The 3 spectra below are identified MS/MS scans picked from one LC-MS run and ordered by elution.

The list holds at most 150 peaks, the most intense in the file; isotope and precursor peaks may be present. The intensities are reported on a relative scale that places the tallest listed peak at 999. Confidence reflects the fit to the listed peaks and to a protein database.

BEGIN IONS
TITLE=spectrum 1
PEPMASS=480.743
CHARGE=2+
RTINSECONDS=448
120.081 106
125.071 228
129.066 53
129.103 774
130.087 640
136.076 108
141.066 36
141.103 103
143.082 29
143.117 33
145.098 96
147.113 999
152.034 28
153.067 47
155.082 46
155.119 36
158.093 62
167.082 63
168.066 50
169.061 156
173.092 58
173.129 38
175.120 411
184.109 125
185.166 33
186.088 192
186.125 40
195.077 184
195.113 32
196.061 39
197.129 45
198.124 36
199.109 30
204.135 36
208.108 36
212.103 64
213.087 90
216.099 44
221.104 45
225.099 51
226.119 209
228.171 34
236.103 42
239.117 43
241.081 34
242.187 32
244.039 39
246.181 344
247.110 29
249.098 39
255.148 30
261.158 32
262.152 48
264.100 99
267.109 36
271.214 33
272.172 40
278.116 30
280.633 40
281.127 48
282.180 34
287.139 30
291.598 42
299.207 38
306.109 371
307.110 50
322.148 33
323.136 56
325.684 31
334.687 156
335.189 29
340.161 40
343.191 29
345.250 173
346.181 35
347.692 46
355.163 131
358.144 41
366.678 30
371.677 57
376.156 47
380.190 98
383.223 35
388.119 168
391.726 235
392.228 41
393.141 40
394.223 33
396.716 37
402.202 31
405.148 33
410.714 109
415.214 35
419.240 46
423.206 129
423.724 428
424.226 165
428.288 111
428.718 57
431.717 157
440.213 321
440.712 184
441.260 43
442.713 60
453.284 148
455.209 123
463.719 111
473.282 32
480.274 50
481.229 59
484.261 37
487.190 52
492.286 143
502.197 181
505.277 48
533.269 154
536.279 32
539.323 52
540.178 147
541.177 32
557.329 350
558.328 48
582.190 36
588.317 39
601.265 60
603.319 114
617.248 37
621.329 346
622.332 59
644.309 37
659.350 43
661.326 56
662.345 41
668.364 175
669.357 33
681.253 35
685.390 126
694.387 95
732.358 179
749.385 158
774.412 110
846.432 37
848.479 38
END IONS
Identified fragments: y1 +K 147.113, y2 +V 246.181, y3 +V 345.250, y4 +M(ox) 492.286, y5 +E 621.329, y6 +Q 749.385, y7 +P 846.432, y7^2+ 423.724, b2 +NP 212.103, b3 +Q 340.161, y1-H2O 129.103, y1-NH3 130.087, y2-H2O 228.171, y4-CH4SO 428.288, y5-CH4SO 557.329, y5-H2O 603.319, y6-CH4SO 685.390, y6-NH3 732.358, y7-CH4SO^2+ 391.726, y7-NH3^2+ 415.214, b2-NH3 195.077, b3-H2O 322.148, b3-NH3 323.136, a2 184.109, M(ox)VV internal 346.181, PQE internal 355.163, EM(ox)V-H2O internal 358.144, EM(ox)V internal 376.156, QEM(ox) internal 405.148, PQEM(ox) internal 502.197, PQEM(ox)V internal 601.265, y7-CH4SO^2+ isotope 392.228, y7^2+ isotope 424.226, y5-CH4SO isotope 558.328, y5 isotope 622.332
Suggested sequence: NPQEM(ox)VVK [0.90]
Formula: C40H69N11O14S
Calculated monoisotopic mass: 959.4746 Da
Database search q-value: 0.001
Protein: Activating signal cointegrator 1 (TRIP4, Q15650)
Species: Homo sapiens
Residues the ladder does not order: none

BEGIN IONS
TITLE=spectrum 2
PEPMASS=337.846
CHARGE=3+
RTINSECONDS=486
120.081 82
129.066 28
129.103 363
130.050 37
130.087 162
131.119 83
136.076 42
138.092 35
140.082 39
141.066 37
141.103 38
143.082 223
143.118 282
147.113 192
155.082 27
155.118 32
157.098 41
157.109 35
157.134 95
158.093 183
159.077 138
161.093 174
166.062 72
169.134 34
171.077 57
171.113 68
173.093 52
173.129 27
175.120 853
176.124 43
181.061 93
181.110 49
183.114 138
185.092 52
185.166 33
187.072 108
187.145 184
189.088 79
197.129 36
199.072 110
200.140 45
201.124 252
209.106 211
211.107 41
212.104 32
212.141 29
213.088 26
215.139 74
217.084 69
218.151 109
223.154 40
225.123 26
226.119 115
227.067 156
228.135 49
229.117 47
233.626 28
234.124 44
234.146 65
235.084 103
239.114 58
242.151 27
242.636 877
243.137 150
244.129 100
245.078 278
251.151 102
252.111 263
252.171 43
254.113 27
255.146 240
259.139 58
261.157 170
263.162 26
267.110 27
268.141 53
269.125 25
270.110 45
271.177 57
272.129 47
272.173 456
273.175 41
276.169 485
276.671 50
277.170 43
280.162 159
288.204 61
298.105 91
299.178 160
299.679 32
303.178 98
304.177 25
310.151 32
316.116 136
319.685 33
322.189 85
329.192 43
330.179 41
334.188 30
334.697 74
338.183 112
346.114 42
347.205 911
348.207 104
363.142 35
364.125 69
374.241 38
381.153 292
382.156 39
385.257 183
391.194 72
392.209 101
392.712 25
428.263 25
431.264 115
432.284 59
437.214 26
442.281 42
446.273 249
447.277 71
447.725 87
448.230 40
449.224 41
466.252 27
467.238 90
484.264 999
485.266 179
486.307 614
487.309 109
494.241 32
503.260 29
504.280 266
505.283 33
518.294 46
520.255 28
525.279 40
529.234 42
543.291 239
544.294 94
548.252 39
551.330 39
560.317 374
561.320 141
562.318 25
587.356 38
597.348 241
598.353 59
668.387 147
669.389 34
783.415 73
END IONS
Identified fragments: y1 +K 147.113, y2 +N 261.157, y3 +L 374.241, y4 +G 431.264, y5 +S 518.294, b2 +NH 252.111, b3 +E 381.153, b4 +L 494.241, y1-H2O 129.103, y1-NH3 130.087, y2-NH3 244.129, b2-NH3 235.084, b3-H2O 363.142, b3-NH3 364.125, b3 isotope 382.156
Suggested sequence: NHELSGLNK [0.90]
Formula: C42H70N14O15
Calculated monoisotopic mass: 1010.5145 Da
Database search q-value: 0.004
Protein: Zinc finger CCCH-type antiviral protein 1 (ZC3HAV1, Q7Z2W4)
Species: Homo sapiens
Residues the ladder does not order: N1-H2

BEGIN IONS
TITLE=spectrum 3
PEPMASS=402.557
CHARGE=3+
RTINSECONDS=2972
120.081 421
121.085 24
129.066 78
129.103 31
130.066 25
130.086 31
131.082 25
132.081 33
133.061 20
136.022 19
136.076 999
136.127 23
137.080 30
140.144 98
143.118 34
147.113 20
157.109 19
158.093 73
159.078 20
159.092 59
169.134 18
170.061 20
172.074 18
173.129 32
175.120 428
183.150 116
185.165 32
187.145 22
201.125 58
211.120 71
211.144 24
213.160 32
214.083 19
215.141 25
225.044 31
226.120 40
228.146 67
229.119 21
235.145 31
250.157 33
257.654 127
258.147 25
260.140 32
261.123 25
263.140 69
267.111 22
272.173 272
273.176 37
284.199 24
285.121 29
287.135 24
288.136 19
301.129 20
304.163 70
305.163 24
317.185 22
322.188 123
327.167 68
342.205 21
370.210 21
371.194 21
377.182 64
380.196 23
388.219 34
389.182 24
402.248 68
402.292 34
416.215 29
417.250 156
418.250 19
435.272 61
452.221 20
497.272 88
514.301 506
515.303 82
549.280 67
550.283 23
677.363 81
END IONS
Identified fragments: y1 +R 175.120, y2 +E 304.163, y3 +L 417.250, y4 +P 514.301, y4^2+ 257.654, y5 +Y 677.363, b2 +AS 159.078, b5 +SGL 416.215, y1-H2O 157.109, y1-NH3 158.093, y2-NH3 287.135, y4-NH3 497.272, b4-H2O 285.121, a2 131.082, a5 388.219, PL-CO internal 183.150, PL internal 211.144, SGL internal 258.147, YP internal 261.123, GLL internal 284.199, immonium Y 136.076, immonium Y isotope 137.080, y2 isotope 305.163, y3 isotope 418.250, y4 isotope 515.303
Suggested sequence: ASSGLLYPLER [0.99]
Formula: C54H88N14O17
Calculated monoisotopic mass: 1204.6452 Da
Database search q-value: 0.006
Protein: FACT complex subunit SSRP1 (SSRP1, Q08945)
Species: Homo sapiens
Residues the ladder does not order: A1-S2, S3-L5

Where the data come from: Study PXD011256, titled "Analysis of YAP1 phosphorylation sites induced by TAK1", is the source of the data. The sample originates from Homo sapiens. Cleavage enzyme: trypsin. MS2 spectra: HCD, acquired on LTQ Orbitrap Elite.